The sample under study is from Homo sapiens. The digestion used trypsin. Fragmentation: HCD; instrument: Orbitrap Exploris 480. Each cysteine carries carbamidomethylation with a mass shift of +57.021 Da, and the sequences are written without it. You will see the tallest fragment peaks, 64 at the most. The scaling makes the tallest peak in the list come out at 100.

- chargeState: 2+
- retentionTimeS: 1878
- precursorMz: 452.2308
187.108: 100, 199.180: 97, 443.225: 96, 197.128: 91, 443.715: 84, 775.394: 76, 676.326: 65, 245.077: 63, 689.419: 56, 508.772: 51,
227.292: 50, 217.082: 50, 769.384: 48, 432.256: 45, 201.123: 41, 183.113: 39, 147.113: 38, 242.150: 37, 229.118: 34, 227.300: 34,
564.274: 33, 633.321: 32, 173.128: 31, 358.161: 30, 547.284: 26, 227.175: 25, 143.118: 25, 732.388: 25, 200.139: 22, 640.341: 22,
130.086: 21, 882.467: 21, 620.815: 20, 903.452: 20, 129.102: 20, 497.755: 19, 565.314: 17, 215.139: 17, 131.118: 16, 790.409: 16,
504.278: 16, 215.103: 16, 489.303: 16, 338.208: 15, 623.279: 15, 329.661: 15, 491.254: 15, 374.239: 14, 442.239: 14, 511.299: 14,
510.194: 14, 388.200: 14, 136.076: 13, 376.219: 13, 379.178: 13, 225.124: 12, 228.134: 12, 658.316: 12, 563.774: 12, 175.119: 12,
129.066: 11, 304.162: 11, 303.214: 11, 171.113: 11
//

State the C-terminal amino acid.
K, lysine.

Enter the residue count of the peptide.
7 residues in total.

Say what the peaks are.
129.10,y1-H2O
130.09,y1-NH3
147.11,y1
200.14,a2
228.13,b2
303.21,y2
329.66,y5-H2O 2+
379.18,b6 2+
388.20,y6 2+
432.26,y3
443.23,precursor-H2O 2+
443.72,precursor-NH3 2+
547.28,y4
658.32,y5-H2O
676.33,y5
775.39,y6
903.45,precursor

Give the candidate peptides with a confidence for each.
1. QVEDERK [near certain]